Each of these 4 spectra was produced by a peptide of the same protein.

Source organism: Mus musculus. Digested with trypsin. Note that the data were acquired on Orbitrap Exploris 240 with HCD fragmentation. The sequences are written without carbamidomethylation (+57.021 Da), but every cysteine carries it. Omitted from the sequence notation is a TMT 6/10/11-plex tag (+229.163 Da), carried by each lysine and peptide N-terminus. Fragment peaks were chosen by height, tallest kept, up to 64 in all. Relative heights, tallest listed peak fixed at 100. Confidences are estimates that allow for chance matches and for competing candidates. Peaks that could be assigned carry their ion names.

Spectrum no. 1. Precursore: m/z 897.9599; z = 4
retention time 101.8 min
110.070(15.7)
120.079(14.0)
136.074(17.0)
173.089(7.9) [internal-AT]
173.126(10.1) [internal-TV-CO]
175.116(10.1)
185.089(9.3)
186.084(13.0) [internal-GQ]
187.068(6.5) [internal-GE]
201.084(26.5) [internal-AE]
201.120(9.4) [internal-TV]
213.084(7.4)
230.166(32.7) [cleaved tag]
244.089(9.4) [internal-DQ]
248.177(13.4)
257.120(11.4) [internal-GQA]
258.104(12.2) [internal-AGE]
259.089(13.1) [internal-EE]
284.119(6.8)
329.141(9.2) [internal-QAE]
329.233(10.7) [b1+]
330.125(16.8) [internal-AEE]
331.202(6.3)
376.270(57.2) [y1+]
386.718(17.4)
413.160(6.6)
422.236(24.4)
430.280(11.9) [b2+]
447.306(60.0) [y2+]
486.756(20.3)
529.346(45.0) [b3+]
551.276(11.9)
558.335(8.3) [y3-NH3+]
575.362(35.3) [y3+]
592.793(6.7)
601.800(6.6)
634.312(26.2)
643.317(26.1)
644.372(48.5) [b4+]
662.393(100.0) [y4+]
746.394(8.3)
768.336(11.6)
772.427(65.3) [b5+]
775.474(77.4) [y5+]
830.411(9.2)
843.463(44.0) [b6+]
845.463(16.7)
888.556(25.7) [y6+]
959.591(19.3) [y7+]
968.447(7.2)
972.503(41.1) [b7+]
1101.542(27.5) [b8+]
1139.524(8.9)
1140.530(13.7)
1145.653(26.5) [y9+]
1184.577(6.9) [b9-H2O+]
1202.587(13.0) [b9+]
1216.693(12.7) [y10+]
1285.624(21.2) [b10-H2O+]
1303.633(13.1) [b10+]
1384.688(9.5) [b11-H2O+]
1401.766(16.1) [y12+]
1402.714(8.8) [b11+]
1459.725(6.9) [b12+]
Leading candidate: VTVDQAEETTVGQAEEATVGQAGEAILSQAK (near certain)

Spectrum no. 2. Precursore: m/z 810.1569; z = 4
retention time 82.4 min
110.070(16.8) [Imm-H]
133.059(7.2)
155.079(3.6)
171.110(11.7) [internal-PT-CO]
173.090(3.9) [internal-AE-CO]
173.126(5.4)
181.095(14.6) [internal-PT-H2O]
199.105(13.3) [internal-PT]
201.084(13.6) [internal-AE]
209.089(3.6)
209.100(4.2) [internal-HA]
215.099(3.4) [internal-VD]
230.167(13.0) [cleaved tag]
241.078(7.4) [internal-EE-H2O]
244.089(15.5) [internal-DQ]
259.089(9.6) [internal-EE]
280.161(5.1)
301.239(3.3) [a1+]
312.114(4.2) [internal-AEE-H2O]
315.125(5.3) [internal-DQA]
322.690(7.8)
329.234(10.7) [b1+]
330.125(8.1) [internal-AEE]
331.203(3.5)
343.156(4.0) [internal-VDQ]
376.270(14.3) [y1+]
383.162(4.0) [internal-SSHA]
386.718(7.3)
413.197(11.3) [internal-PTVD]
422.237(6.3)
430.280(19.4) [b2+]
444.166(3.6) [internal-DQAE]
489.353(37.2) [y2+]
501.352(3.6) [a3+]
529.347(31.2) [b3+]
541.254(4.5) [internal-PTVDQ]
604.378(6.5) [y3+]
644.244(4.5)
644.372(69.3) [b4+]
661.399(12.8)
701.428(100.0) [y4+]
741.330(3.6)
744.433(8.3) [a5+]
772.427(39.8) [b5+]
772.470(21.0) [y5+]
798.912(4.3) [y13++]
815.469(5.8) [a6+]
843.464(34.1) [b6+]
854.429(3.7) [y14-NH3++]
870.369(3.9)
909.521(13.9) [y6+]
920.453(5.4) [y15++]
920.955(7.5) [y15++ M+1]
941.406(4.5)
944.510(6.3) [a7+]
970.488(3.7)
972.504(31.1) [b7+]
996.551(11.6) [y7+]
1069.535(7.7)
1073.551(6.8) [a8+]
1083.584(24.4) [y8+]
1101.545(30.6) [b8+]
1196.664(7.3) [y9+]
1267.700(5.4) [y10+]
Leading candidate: VTVDQAEEPTVDQAEEAISSHAPDLK (near certain)

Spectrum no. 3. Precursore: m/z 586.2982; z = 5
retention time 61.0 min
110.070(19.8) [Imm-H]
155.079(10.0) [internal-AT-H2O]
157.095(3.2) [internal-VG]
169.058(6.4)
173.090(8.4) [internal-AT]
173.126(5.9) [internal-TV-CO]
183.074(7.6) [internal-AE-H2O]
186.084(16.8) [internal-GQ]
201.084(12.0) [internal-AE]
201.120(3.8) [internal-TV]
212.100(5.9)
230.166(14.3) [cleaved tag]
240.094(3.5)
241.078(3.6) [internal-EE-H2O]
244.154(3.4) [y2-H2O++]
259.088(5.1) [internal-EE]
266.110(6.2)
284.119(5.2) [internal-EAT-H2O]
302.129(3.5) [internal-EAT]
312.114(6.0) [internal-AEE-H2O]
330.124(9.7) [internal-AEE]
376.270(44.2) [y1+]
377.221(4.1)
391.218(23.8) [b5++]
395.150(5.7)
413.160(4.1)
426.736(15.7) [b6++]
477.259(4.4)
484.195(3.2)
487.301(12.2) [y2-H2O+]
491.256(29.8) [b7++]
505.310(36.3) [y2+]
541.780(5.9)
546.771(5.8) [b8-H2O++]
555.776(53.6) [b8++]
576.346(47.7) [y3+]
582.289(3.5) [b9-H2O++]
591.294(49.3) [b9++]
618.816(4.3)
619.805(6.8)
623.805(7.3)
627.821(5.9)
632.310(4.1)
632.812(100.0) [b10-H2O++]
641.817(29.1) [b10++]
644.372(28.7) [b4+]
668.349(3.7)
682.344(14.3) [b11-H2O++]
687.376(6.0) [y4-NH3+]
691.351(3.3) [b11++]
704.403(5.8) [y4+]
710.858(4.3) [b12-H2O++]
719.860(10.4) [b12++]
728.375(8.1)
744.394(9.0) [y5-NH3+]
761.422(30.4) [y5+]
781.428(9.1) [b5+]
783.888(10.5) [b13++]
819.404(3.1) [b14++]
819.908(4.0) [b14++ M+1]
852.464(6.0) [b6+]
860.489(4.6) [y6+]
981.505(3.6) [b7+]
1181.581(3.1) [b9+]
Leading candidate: VTVDHAEEATVGQAEEATVGQAEK (near certain)

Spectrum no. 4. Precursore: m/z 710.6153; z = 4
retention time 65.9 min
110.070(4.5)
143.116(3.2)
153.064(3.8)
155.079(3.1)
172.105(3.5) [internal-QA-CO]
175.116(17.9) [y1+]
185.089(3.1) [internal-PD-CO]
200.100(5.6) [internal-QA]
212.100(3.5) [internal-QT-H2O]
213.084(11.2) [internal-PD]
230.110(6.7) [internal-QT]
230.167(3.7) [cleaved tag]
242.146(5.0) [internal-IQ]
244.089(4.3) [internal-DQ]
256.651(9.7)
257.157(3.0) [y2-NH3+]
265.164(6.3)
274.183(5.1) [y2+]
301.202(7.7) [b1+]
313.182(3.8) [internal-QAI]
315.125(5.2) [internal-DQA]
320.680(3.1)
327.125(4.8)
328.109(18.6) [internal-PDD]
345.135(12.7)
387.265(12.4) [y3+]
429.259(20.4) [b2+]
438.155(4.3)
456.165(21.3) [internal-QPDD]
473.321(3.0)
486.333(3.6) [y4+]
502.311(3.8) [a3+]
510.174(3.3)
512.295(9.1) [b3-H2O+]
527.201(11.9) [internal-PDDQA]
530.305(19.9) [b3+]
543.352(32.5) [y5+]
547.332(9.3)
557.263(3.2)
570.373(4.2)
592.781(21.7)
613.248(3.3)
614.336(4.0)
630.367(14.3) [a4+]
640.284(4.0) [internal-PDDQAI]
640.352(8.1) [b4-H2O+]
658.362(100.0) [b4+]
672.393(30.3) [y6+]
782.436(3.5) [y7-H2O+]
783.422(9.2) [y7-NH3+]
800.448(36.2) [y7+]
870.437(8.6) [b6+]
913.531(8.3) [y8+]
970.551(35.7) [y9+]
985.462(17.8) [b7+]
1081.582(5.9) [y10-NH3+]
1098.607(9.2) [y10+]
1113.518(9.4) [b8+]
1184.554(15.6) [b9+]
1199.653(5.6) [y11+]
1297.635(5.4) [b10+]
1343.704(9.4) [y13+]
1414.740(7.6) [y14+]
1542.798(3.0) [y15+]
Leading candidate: AQTQPDDQAIQAGSTQGLQEGVLVR (near certain)

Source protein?
A-kinase anchor protein 5 (Akap5, D3YVF0).

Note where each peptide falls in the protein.
AQTQPDDQAIQAGSTQGLQEGVLVR (158-182), VTVDQAEETTVGQAEEATVGQAGEAILSQAK (394-424), VTVDHAEEATVGQAEEATVGQAEK (539-562), VTVDQAEEPTVDQAEEAISSHAPDLK (611-636).

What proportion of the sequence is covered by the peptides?
Coverage by residue: 106 of 745 (14%).